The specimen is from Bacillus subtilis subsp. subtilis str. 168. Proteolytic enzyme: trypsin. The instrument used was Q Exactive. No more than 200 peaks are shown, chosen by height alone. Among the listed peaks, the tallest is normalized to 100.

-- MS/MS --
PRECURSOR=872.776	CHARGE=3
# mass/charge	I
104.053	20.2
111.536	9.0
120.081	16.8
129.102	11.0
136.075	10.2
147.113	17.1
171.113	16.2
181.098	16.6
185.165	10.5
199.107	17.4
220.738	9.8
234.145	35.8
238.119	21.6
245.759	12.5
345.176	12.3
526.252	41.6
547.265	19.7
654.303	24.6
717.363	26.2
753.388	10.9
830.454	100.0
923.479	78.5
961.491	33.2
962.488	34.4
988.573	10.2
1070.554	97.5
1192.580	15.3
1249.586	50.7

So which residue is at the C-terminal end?
That is lysine (K).

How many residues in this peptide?
Peptide length = 25 residues.

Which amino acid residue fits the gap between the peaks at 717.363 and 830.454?
Gap 113.091: leucine or isoleucine (L/I), residue mass 113.084.

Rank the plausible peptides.
RFGADAVLMSGSGPTVFGLVQYESK [almost certain]

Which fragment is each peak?
147.113 y1, 234.145 y2, 526.252 y4, 654.303 y5, 753.388 y6, 923.479 y8, 1070.554 y9, 547.265 b5, 717.363 b7, 830.454 b8, 961.491 b9, 1192.580 b12, 1249.586 b13, 129.102 y1-H2O, 345.176 y3-H2O, 171.113 internal AV, 181.098 internal PT-H2O, 199.107 internal PT, 104.053 immonium M, 120.081 immonium F, 136.075 immonium Y, 962.488 b9 M+1

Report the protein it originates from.
4-diphosphocytidyl-2-C-methyl-D-erythritol kinase (ispE, P37550), residues 237 to 261.

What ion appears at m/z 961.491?
What appears at m/z 961.491 is b9, namely the first 9 residues (RFGADAVLM), charge 1+.